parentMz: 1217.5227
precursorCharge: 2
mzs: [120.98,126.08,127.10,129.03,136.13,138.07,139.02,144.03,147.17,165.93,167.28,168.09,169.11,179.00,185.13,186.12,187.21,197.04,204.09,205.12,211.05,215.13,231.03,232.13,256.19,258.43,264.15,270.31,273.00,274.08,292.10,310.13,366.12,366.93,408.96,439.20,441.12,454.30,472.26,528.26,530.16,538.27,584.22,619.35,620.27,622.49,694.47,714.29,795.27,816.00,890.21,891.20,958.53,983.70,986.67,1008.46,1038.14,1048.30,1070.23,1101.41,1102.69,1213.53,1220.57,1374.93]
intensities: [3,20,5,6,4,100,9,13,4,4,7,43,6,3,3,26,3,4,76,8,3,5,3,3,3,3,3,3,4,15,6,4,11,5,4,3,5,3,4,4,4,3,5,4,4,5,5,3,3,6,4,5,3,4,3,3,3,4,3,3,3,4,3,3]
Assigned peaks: nothing assigned
Candidate: unassigned

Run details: Species sampled: Mus musculus. The instrument in this experiment was Orbitrap Fusion Lumos. Expect fragment mass errors of up to 0.5 m/z.